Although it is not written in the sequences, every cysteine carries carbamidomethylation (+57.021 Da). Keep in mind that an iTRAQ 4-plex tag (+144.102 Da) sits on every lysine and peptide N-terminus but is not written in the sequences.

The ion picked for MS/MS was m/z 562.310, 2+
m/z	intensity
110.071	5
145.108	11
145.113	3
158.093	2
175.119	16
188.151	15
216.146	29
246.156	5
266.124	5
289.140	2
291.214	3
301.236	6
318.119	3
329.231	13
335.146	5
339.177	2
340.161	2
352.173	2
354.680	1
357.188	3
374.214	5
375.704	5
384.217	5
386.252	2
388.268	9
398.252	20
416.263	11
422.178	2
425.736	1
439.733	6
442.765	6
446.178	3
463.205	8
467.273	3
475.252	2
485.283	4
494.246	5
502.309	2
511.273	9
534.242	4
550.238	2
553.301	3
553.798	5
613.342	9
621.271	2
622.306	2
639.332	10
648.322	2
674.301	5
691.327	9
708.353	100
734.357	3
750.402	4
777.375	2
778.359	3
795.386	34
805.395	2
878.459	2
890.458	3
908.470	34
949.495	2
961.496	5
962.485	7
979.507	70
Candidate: ALSS(-h2o)QHQAR (0.90)
Formula: C44[13C]3H78N17[15N]O14
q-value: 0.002
Organism: Mus musculus
Neutral mass: 1122.605 Da
Stretches of unproven order: none
Peak annotations: 110.07 immonium H; 145.11 cleaved tag; 158.09 y1-NH3; 175.12 y1; 188.15 a1; 216.15 b1; 246.16 y2; 266.12 internal QH; 301.24 a2; 329.23 b2; 335.15 internal S(-h2o)QH; 354.68 y6^2; 357.19 y3-NH3; 374.21 y3; 375.70 b6^2; 388.27 a3; 398.25 b3-H2O; 416.26 b3; 422.18 internal SS(-h2o)QH; 439.73 b7^2; 463.21 internal S(-h2o)QHQ; 467.27 b4-H2O; 475.25 b8^2; 485.28 b4; 494.25 y4-NH3; 511.27 y4; 553.30 parent-H2O^2; 553.80 parent-NH3^2; 613.34 b5; 622.31 y5-NH3; 639.33 y5; 691.33 y6-NH3; 708.35 y6; 750.40 b6; 777.38 y7-H2O; 778.36 y7-NH3; 795.39 y7; 878.46 b7; 890.46 y8-H2O; 908.47 y8; 949.50 b8

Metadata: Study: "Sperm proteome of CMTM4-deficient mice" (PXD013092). Origin (species): Mus musculus. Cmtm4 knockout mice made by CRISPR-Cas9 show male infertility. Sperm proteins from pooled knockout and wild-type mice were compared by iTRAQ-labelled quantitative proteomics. Recorded for this sample: material: sperm; itraq mix: Cmtm4 knockout and wild type. Proteins were subjected to digestion with trypsin. Instrument | Q Exactive.